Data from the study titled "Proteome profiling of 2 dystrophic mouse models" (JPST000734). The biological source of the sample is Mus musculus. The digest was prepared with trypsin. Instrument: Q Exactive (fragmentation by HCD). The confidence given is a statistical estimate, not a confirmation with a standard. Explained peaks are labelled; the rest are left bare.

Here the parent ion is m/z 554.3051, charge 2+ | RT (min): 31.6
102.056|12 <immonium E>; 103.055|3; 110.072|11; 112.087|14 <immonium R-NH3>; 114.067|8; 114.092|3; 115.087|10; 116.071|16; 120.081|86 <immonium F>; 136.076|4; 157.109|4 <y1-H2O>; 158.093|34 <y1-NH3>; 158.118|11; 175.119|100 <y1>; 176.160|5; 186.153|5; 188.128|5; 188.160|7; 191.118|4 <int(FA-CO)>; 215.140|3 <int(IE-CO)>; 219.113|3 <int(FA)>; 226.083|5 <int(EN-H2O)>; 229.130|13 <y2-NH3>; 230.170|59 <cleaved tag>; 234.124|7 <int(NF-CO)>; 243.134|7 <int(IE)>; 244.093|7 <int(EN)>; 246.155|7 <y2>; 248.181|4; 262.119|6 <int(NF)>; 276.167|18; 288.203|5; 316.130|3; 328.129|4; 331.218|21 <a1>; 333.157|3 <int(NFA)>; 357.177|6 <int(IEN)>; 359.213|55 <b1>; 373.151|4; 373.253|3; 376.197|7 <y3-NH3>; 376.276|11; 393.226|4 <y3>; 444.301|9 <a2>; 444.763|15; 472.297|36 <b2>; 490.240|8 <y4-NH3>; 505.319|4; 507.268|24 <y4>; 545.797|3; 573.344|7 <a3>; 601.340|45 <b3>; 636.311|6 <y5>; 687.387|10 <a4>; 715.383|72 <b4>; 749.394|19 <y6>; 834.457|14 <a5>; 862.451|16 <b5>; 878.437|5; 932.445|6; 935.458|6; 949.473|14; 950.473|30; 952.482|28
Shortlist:
  [+229.1629]-EIENFAR (prob. 99%)
Modified residues: a TMT 6/10/11-plex tag on the N-terminus | Calculated mass: 1106.5923 Da | Share of listed intensity explained: 75% | Bond coverage: 6 of 6 | Neutral mass: 1106.596 Da | Residues the ladder does not order: none